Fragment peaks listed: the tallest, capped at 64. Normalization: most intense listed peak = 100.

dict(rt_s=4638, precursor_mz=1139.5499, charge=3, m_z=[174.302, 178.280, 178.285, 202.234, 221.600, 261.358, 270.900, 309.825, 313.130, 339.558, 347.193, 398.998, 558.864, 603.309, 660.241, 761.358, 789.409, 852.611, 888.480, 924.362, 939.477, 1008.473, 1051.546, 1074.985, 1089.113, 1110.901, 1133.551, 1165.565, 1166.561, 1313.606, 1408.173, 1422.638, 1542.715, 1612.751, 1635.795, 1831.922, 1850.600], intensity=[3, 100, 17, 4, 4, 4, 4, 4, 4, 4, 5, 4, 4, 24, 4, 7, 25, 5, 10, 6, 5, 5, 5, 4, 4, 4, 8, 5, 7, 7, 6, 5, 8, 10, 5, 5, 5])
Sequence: AADLKPFYEEEEVLGLAEVM[Oxidation]DYVSVQQAEK
Probability correct: 90%
Elemental formula: C152H234N34O53S
Calculated mass: 3415.6381 Da
Precursor error: -3.0 ppm
Share of listed intensity explained: 36%
Protein match: Adenine deaminase (adeC, P39761)
Position in protein: 152-181
Order taken from the database: A1-E12, L14-L16, A17-V19, S24-V25, A28-E29
Fragment assignments: 347.193 y3, 603.309 y5, 761.358 b13^2+, 789.409 y7, 888.480 y8, 939.477 y17-H2O^2+, 1051.546 y9, 1133.551 precursor-H2O^3+, 1166.561 y10, 1313.606 y11, 1422.638 b12, 1612.751 y14, 1635.795 b29^2+

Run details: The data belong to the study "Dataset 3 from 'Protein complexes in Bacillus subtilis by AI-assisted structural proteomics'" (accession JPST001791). The sample comes from Bacillus subtilis subsp. subtilis str. 168. The sample: strain: 168; material: cells, soluble proteome; treatment: in-cell crosslinking with DSSO; extract: crosslinked peptides enriched by cation exchange and size exclusion chromatography. For digestion, trypsin was used. The instrument used was Orbitrap Fusion Lumos.